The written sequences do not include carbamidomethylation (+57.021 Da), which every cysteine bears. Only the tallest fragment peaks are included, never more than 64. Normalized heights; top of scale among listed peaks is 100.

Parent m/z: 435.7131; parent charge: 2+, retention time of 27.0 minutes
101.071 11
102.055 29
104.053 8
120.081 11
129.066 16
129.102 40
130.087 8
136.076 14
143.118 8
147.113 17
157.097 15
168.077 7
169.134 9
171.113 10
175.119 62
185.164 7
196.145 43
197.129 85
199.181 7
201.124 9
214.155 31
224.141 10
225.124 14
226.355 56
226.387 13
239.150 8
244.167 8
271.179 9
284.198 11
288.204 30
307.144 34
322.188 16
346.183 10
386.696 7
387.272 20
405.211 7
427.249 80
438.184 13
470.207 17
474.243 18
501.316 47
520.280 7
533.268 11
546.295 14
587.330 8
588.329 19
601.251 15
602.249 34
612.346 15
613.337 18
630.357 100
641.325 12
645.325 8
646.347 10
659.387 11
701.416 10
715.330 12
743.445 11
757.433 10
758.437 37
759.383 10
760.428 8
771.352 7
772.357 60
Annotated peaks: a2+ 129.10; y2+ 307.14; y3+ 470.21; y1+ 147.11; b2+ 157.10; y4+ 601.25; Y immonium 136.08; y1-NH3+ 130.09; M immonium 104.05; y6+ 771.35
Peptide: VGIMYCK - 0.90
Calculated monoisotopic mass: 869.4139 Da | Precursor error: -2.6 ppm | Matched intensity: 13% | Source protein: Signal-induced proliferation-associated 1-like protein 1 (SIPA1L1, O43166) | Protein positions: 613-619 | Taxon: Homo sapiens | Observed mass: 869.412 Da | Order taken from the database: none
Further peaks fit a co-eluting peptide: QIENVLR (2+, m/z 436.25): y1+ 175.12; y2+ 288.20; y3+ 387.27; y4+ 501.32; y5+ 630.36; y6+ 743.45

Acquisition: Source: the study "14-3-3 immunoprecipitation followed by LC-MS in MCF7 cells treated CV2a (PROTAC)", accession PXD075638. This one is from Homo sapiens. Sample details: strain: MCF7; material: cells; extract: pan-14-3-3 immunoprecipitation. The sample was digested using trypsin. MS instrument: Orbitrap Exploris 480 | fragmentation: HCD.